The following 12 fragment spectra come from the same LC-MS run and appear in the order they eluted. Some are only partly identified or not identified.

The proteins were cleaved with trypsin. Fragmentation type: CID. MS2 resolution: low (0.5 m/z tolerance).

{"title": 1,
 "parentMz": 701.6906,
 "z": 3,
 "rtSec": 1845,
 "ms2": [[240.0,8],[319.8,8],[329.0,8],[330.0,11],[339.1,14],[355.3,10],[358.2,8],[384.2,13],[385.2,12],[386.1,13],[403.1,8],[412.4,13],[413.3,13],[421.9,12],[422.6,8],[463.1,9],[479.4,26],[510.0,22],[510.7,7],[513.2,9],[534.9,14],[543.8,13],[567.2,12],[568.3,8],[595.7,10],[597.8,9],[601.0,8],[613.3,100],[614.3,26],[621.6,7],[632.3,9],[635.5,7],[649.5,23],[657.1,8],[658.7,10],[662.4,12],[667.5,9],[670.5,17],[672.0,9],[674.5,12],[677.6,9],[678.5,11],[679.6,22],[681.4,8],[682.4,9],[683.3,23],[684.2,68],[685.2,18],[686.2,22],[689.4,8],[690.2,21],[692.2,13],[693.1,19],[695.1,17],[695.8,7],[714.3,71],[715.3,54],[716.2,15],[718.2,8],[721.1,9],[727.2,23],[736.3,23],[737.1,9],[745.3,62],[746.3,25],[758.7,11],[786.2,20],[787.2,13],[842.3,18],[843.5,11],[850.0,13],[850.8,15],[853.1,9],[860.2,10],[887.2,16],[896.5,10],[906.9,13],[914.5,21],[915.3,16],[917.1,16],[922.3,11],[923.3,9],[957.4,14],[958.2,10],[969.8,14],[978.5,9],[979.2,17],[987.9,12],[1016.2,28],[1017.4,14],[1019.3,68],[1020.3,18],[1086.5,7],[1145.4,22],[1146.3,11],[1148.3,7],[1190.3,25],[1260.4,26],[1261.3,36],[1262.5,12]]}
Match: IRDQMAATEQ(deam)DKTPLQQK as its M+1 isotope - probable
Formula: C87H148N26O32S
Explained intensity: 30%
Cleavages seen: 12 of 17
What each peak is:
| m/z | ion |
|---|---|
| 403.1 | y3 |
| 513.2 | b4 |
| 543.8 | y9 2+ |
| 613.3 | y5 |
| 614.3 | y5 isotope |
| 621.6 | b11-H2O 2+ |
| 658.7 | y11 2+ |
| 714.3 | y6 |
| 745.3 | b13 2+ |
| 786.2 | b7 |
| 787.2 | b7 isotope |
| 842.3 | y7 |
| 843.5 | y7 isotope |
| 887.2 | b8 |
| 914.5 | b16 2+ |
| 917.1 | y16 2+ |
| 957.4 | y8 |
| 958.2 | y8 isotope |
| 978.5 | b17 2+ |
| 1086.5 | y9 |
| 1145.4 | b10 |
| 1146.3 | b10 isotope |
| 1260.4 | b11 |

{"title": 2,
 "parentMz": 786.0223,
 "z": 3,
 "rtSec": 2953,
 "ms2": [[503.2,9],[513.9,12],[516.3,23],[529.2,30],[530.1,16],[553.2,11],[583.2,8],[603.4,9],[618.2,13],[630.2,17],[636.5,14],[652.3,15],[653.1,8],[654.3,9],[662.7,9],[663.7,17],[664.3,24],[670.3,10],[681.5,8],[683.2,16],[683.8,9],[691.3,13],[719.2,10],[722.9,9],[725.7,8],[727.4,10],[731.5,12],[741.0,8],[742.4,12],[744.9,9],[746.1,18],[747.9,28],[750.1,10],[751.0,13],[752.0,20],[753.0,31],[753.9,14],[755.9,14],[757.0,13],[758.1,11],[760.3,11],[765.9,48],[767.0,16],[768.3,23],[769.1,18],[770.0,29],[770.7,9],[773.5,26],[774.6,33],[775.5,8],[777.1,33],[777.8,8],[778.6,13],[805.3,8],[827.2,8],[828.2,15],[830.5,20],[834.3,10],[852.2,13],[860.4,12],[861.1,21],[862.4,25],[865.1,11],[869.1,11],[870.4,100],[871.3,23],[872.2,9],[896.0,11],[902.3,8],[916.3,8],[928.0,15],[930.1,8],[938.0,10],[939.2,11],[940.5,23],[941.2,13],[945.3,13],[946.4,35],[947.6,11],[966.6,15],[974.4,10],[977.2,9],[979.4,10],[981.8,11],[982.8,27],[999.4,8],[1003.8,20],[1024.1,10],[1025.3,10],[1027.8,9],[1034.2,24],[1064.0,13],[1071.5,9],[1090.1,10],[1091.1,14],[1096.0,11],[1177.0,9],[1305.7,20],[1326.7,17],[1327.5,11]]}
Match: N(deam)NYATMRPDSTEIDQDTINR as its M+1 isotope - probable
Formula: C95H151N29O39S
Explained intensity: 11%
Cleavages seen: 9 of 19
What each peak is:
| m/z | ion |
|---|---|
| 503.2 | y4 |
| 691.3 | b12 2+ |
| 747.9 | b13 2+ |
| 805.3 | b14 2+ |
| 830.5 | y14 2+ |
| 896.0 | y15 2+ |
| 946.4 | y16 2+ |
| 974.4 | y8 |
| 1034.2 | b18 2+ |
| 1091.1 | b19 2+ |

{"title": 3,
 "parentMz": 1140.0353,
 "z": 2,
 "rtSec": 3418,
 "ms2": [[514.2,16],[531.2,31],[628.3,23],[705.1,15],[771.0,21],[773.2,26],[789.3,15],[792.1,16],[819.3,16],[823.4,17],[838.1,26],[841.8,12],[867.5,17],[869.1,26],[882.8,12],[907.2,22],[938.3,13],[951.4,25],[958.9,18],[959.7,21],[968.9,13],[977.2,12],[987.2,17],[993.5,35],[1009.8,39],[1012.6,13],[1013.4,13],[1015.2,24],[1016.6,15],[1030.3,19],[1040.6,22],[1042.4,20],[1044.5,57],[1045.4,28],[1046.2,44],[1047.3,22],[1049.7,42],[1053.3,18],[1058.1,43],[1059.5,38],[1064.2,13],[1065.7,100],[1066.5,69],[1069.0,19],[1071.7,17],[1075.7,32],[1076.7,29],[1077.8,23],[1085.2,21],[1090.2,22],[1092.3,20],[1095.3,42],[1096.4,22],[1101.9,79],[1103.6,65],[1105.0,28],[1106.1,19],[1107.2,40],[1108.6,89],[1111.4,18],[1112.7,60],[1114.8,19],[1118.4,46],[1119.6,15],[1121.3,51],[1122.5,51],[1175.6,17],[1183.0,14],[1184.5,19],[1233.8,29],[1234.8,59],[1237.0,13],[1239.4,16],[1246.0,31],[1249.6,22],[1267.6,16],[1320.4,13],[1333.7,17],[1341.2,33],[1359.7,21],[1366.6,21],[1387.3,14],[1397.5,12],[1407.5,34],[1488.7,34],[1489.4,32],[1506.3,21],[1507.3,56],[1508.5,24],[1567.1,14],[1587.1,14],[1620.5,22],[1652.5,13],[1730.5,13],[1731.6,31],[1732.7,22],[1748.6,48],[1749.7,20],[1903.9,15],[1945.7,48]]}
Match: IPSTVDSNYQQSSVNQPVNAM - uncertain
What each peak is:
| m/z | ion |
|---|---|
| 531.2 | y5 |
| 773.2 | y7 |
| 977.2 | b9 |
| 1046.2 | y10 |
| 1047.3 | y10 isotope |
| 1320.4 | b12 |
| 1407.5 | b13 |
| 1506.3 | b14 |
| 1620.5 | b15 |
| 1730.5 | b16-H2O |
| 1748.6 | b16 |
| 1749.7 | b16 isotope |

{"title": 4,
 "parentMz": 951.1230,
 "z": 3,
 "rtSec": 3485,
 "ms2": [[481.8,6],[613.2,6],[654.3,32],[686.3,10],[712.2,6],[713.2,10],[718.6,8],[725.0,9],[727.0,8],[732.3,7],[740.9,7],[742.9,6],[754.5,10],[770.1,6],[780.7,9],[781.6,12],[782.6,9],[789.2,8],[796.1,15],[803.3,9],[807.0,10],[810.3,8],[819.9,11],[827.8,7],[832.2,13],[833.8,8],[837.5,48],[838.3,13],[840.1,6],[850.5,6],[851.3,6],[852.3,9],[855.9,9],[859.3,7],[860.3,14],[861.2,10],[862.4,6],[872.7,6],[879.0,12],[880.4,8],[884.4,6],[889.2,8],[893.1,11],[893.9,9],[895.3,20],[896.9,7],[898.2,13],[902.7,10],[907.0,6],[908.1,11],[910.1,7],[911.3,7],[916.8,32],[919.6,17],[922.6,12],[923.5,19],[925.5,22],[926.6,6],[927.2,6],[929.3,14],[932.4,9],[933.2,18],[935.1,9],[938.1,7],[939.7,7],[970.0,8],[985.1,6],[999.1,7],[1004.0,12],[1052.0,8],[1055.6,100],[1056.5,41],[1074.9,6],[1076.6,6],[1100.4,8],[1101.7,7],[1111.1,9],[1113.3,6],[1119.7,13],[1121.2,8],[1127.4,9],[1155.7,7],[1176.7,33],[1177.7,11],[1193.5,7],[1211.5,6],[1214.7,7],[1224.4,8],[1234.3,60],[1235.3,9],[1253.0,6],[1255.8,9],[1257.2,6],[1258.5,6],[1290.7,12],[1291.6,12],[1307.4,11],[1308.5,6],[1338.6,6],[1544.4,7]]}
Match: EAALNNQPM(ox)QVMAEPSNEPAPALFHK as its M+1 isotope - favoured
What each peak is:
| m/z | ion |
|---|---|
| 613.2 | b6 |
| 654.3 | y12 2+ |
| 754.5 | y14 2+ |
| 819.9 | y15 2+ |
| 880.4 | y8 |
| 908.1 | y25 3+ |
| 1055.6 | y19 2+ |
| 1119.7 | y20 2+ |
| 1176.7 | y21 2+ |
| 1307.4 | y12 |
| 1308.5 | y12 isotope |

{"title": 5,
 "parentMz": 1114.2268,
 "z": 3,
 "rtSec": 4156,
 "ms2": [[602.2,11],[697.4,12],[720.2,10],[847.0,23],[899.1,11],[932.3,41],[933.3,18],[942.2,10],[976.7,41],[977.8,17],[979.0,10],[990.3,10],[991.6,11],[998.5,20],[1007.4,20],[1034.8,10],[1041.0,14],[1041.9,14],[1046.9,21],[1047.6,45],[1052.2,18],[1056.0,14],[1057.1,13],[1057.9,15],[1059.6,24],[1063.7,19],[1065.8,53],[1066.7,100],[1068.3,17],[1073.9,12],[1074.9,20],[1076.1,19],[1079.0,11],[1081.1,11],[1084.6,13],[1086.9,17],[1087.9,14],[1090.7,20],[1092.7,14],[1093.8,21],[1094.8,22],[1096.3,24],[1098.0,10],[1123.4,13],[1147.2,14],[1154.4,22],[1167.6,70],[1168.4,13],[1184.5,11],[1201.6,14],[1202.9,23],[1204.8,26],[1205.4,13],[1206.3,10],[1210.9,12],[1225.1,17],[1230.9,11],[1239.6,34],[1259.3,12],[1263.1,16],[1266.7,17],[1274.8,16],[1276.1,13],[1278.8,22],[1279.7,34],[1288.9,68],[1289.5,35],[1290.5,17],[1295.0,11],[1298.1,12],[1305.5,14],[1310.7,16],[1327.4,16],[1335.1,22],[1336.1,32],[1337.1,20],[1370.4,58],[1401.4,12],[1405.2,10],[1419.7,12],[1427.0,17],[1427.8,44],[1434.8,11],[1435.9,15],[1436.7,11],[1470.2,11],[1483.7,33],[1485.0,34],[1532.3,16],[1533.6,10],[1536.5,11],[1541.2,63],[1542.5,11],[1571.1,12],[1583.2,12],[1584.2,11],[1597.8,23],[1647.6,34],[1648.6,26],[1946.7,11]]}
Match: IRAESYPDSSTLVIDVAERDDSGVYNINLK as its M+1 isotope - outside chance; else IRAESYPDSSTLVIDVAERDDSGVYNIN(deam)LK - outside chance; else IRAESYPDSSTLVIDVAERDDSGVYN(deam)INLK - outside chance
What each peak is under the best match:
| m/z | ion |
|---|---|
| 697.4 | y12 2+ |
| 720.2 | b6 |
| 847.0 | y15 2+ |
| 932.3 | b8 |
| 933.3 | b8 isotope |
| 1007.4 | y9 |
| 1052.2 | b19 2+ |
| 1066.7 | y19 2+ |
| 1167.6 | b21 2+ |
| 1204.8 | y22 2+ |
| 1210.9 | b22 2+ |
| 1279.7 | b24-H2O 2+ |
| 1288.9 | b24 2+ |
| 1310.7 | y24 2+ |
| 1370.4 | b25 2+ |
| 1419.7 | b13 |
| 1435.9 | y26 2+ |
| 1483.7 | b27 2+ |
| 1541.2 | b28 2+ |
| 1647.6 | b15 |
| 1648.6 | b15 isotope |

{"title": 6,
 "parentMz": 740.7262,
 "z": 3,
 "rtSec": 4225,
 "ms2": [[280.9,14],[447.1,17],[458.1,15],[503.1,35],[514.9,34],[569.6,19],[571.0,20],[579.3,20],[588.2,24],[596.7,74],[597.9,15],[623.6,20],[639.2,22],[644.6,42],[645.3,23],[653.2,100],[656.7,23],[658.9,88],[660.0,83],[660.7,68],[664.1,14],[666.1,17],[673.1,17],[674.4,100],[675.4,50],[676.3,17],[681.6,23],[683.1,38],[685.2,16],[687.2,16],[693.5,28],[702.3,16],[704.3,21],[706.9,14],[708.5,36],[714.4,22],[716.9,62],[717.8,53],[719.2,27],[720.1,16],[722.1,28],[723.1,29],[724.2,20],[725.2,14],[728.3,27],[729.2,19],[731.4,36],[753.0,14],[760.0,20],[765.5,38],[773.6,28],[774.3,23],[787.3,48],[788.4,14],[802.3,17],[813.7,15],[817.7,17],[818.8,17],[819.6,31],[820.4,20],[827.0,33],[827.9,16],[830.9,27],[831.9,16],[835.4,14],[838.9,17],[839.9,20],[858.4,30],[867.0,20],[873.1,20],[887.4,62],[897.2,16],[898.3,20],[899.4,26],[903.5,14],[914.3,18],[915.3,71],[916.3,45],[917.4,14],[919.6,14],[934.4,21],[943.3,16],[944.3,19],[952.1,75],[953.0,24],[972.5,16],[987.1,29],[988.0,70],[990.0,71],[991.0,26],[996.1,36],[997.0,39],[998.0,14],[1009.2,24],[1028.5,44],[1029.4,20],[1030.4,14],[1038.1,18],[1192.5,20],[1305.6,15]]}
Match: GHLDNISN(deam)NLLIGAINIENGK - outside chance; else GHLDNISNN(deam)LLIGAINIENGK - outside chance; else GHLDN(deam)ISNNLLIGAINIENGK - outside chance
The fragments leave the site open.
What each peak is under the best match:
| m/z | ion |
|---|---|
| 447.1 | y4 |
| 514.9 | y10 2+ |
| 596.7 | b11 2+ |
| 653.2 | b12 2+ |
| 674.4 | y6 |
| 675.4 | y6 isotope |
| 685.2 | y13 2+ |
| 719.2 | b7-H2O |
| 720.1 | b7-H2O isotope |
| 787.3 | y7 |
| 788.4 | y7 isotope |
| 830.9 | b16 2+ |
| 858.4 | y8 |
| 887.4 | b17 2+ |
| 898.3 | y9-NH3 |
| 899.4 | y17 2+ |
| 915.3 | y9 |
| 916.3 | y9 isotope |
| 952.1 | b18 2+ |
| 1009.2 | b19 2+ |
| 1028.5 | y10 |
| 1029.4 | y10 isotope |
| 1192.5 | b11 |
| 1305.6 | b12 |

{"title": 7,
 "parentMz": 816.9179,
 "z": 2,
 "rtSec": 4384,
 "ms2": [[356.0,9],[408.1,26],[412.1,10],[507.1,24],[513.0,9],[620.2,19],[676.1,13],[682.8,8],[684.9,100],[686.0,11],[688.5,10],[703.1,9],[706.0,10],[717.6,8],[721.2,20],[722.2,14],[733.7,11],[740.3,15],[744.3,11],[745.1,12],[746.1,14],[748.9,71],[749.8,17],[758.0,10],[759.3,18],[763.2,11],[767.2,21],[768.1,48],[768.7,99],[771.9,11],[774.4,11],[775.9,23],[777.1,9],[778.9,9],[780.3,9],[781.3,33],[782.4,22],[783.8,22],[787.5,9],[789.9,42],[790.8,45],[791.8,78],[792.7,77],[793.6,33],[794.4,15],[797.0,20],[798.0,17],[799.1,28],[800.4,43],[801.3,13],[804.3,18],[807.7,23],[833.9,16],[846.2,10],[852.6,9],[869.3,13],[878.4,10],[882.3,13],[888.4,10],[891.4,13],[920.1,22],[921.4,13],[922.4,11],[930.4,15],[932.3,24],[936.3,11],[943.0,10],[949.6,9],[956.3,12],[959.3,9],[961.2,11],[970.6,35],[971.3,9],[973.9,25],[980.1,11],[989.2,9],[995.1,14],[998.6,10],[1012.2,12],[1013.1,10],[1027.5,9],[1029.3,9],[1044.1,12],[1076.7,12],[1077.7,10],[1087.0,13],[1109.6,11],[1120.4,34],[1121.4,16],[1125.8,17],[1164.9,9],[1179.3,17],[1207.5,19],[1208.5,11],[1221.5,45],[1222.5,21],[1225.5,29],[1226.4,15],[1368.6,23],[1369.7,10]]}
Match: TYFTNN(deam)VATLVFNK - uncertain; else TYFTN(deam)NVATLVFNK - uncertain
The fragments leave the site open.
What each peak is under the best match:
| m/z | ion |
|---|---|
| 408.1 | y3 |
| 412.1 | b3 |
| 507.1 | y4 |
| 513.0 | b4 |
| 620.2 | y5 |
| 684.9 | y12 2+ |
| 721.2 | y6 |
| 891.4 | y8 |
| 1120.4 | y10 |
| 1121.4 | y10 isotope |
| 1207.5 | b11-H2O |
| 1221.5 | y11 |
| 1222.5 | y11 isotope |
| 1225.5 | b11 |
| 1226.4 | b11 isotope |
| 1368.6 | y12 |
| 1369.7 | y12 isotope |

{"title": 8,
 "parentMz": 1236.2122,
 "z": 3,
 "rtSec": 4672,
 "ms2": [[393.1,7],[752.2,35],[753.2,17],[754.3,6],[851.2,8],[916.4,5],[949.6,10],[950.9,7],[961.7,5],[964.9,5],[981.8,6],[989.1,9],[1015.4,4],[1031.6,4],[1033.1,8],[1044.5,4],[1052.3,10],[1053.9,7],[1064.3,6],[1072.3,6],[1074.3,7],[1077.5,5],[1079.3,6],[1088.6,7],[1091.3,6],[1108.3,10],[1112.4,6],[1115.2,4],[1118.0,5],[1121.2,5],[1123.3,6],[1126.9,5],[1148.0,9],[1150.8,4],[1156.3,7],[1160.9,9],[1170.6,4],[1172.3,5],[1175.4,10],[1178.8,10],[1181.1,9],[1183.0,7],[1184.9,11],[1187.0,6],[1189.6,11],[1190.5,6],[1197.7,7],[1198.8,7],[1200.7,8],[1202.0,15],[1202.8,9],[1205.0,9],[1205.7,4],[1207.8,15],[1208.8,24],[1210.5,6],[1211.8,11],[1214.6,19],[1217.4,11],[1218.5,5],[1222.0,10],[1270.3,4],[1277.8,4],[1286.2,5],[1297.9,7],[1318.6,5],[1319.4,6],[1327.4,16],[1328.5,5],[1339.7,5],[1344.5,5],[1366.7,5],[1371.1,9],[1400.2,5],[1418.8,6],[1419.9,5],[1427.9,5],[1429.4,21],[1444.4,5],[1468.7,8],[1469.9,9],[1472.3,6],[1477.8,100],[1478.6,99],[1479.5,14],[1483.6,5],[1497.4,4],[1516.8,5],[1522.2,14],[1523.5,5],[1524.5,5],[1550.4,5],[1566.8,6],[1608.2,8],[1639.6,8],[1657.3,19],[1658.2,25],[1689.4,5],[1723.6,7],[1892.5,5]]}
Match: AIMMASQSLMC(cam)GHQDVMVAGGMESMSNVPYVMSR as its M+1 isotope - outside chance
What each peak is:
| m/z | ion |
|---|---|
| 393.1 | y3 |
| 752.2 | y6 |
| 753.2 | y6 isotope |
| 916.4 | b9-NH3 |
| 1031.6 | b19 2+ |
| 1052.3 | y9 |
| 1088.6 | b21 2+ |
| 1327.4 | b25 2+ |
| 1371.1 | b26 2+ |
| 1418.8 | b13 |
| 1419.9 | b13 isotope |
| 1468.7 | b28-H2O 2+ |
| 1477.8 | b28 2+ |
| 1657.3 | b31 2+ |

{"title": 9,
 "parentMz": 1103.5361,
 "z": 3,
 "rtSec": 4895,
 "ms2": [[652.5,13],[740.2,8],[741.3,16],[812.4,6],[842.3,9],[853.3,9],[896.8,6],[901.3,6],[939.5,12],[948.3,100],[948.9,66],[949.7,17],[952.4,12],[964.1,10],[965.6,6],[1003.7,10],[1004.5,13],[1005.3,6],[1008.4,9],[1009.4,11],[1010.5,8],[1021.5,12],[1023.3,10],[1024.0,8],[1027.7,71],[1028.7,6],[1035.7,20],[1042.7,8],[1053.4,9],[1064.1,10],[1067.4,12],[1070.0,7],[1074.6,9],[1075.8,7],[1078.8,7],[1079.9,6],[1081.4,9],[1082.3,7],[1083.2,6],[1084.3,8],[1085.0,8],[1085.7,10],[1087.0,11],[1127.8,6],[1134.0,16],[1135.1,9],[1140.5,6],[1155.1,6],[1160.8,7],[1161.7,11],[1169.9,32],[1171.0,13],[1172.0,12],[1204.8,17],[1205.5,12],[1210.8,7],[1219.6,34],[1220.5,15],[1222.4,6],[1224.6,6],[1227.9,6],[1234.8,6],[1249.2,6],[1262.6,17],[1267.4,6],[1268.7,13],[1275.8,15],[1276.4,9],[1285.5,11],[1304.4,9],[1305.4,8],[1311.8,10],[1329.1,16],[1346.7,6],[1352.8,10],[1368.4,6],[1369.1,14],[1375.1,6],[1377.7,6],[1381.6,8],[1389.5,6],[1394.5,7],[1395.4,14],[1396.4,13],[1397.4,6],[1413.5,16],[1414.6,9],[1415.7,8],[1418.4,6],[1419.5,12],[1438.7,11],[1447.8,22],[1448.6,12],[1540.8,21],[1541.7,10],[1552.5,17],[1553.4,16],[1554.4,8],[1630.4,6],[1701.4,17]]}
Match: EVWGTNALVEWQPPKDDGN(deam)SEITGYFVQK - uncertain; else EVWGTNALVEWQPPKDDGNSEITGYFVQK as its M+1 isotope - outside chance; else EVWGTNALVEWQ(deam)PPKDDGNSEITGYFVQK - outside chance
What each peak is under the best match:
| m/z | ion |
|---|---|
| 740.2 | b7-H2O |
| 741.3 | y6 |
| 842.3 | y7 |
| 853.3 | b8-H2O |
| 948.3 | y17 2+ |
| 952.4 | b9-H2O |
| 1027.7 | y27 3+ |
| 1067.4 | y9-NH3 |
| 1081.4 | b10-H2O |
| 1084.3 | y9 |
| 1169.9 | y20 2+ |
| 1219.6 | y21 2+ |
| 1285.5 | b11 |
| 1311.8 | y23 2+ |
| 1394.5 | b25 2+ |
| 1395.4 | b12-H2O |
| 1396.4 | b12-H2O isotope |
| 1413.5 | b12 |
| 1414.6 | b12 isotope |
| 1419.5 | y25 2+ |
| 1447.8 | y26 2+ |
| 1540.8 | y27 2+ |

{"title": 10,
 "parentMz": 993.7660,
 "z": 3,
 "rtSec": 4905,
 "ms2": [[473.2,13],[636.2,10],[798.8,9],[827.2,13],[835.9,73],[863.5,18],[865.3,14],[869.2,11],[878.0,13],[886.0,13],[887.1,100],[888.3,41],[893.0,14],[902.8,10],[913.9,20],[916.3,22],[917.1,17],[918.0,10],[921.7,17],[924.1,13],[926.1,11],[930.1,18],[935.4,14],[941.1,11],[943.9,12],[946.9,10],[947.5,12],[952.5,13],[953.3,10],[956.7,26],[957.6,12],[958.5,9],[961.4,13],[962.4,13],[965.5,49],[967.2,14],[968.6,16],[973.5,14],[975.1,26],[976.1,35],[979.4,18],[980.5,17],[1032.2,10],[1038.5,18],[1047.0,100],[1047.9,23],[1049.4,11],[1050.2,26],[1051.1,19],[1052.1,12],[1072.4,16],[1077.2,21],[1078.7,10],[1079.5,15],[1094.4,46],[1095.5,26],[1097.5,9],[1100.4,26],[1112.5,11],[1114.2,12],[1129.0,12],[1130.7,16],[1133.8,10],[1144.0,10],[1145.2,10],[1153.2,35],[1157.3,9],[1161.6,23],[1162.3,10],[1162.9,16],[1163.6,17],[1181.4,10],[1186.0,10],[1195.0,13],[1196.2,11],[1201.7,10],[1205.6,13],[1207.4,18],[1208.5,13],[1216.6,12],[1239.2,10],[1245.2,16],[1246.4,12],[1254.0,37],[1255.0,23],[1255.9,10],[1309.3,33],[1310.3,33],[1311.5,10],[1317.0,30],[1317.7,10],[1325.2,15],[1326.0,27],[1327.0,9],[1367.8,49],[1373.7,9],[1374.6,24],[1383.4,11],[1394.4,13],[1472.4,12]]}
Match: TLDPDDMVYCGVYDNALDNDNYNLAR - secure
Formula: C126H187N33O47S2
Explained intensity: 38%
Cleavages seen: 12 of 25
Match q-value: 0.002
What each peak is:
| m/z | ion |
|---|---|
| 473.2 | y4 |
| 636.2 | y5 |
| 835.9 | y14 2+ |
| 865.3 | y7 |
| 887.1 | b8 |
| 913.9 | y16 2+ |
| 965.5 | y17 2+ |
| 979.4 | y8 |
| 1032.2 | b9-H2O |
| 1047.0 | y18 2+ |
| 1050.2 | b9 |
| 1051.1 | b9 isotope |
| 1094.4 | y9 |
| 1095.5 | y9 isotope |
| 1153.2 | b10 |
| 1207.4 | y10 |
| 1208.5 | y10 isotope |
| 1254.0 | b22 2+ |
| 1309.3 | b12 |
| 1367.8 | b24 2+ |
| 1472.4 | b13 |

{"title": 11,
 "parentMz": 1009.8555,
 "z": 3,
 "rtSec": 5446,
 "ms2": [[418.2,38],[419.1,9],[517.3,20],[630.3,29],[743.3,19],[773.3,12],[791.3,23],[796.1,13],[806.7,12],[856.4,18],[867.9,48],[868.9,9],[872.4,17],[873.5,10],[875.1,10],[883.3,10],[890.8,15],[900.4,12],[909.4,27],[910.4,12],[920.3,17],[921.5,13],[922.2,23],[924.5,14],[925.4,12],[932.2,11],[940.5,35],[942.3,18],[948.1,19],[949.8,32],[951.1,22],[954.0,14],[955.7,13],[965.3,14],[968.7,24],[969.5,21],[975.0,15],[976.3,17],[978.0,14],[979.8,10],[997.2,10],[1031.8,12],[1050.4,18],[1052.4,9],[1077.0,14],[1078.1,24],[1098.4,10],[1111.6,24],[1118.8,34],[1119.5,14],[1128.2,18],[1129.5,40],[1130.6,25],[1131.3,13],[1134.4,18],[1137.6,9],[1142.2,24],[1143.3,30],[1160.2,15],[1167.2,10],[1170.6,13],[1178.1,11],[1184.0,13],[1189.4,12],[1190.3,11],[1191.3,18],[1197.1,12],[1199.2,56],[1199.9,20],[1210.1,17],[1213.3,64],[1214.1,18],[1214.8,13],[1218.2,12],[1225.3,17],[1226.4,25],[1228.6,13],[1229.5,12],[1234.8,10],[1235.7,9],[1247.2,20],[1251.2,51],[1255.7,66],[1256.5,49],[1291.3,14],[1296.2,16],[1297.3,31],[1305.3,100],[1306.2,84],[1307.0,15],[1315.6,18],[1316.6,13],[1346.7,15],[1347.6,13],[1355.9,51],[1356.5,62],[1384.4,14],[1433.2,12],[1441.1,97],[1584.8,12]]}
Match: QFAPIHAEAPEFIEMSVEQEILVTGIK as its M+1 isotope - probable
Formula: C138H216N32O42S
Explained intensity: 36%
Cleavages seen: 13 of 26
What each peak is:
| m/z | ion |
|---|---|
| 418.2 | y4 |
| 419.1 | y4 isotope |
| 517.3 | y5 |
| 630.3 | y6 |
| 743.3 | y7 |
| 856.4 | b15 2+ |
| 872.4 | y8 |
| 873.5 | y8 isotope |
| 940.5 | b17-H2O 2+ |
| 949.8 | b17 2+ |
| 965.3 | b9 |
| 1031.8 | y18 2+ |
| 1078.1 | b19 2+ |
| 1129.5 | y10 |
| 1130.6 | y10 isotope |
| 1167.2 | y21 2+ |
| 1199.2 | b21 2+ |
| 1228.6 | y11 |
| 1229.5 | y11 isotope |
| 1255.7 | b22 2+ |
| 1305.3 | b23 2+ |
| 1315.6 | y12 |
| 1316.6 | y12 isotope |
| 1355.9 | b24 2+ |
| 1384.4 | b25 2+ |
| 1441.1 | b26 2+ |

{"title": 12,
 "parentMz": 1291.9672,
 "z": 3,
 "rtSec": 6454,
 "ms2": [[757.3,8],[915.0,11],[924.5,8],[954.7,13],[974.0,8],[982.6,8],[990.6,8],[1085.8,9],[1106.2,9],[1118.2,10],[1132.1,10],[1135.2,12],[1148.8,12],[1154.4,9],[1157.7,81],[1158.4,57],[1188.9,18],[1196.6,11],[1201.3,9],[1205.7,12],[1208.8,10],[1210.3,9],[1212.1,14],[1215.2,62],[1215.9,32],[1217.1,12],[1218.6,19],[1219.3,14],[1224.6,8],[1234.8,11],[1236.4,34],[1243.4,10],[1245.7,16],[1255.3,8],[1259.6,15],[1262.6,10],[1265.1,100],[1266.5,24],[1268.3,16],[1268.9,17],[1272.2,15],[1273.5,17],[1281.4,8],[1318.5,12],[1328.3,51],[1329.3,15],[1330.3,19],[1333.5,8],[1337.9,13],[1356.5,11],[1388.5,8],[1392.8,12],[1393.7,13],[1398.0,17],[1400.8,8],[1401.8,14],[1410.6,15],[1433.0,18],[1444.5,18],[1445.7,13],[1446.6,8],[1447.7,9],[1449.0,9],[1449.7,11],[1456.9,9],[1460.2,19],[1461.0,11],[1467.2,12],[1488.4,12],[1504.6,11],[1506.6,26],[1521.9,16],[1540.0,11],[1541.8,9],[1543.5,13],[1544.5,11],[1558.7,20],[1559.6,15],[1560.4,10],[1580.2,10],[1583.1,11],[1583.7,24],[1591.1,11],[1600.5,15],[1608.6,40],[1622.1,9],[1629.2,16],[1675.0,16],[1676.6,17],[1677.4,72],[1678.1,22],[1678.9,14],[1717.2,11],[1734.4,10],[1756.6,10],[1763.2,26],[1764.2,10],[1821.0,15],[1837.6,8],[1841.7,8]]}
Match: GYQGDPSSALLELLDPEQN(deam)ANFLDHYLDVPVDLSK - outside chance; else GYQGDPSSALLELLDPEQNAN(deam)FLDHYLDVPVDLSK - outside chance; else GYQGDPSSALLELLDPEQNANFLDHYLDVPVDLSK as its M+1 isotope - outside chance; else GYQGDPSSALLELLDPEQ(deam)NANFLDHYLDVPVDLSK - outside chance
What each peak is under the best match:
| m/z | ion |
|---|---|
| 1148.8 | y10 |
| 1158.4 | y20 2+ |
| 1218.6 | b12 |
| 1272.2 | y22 2+ |
| 1328.3 | y23 2+ |
| 1400.8 | y12 |
| 1449.7 | y25 2+ |
| 1541.8 | y27 2+ or b15-H2O |
| 1608.6 | b29 2+ |
| 1677.4 | y30 2+ |
| 1821.0 | b33 2+ |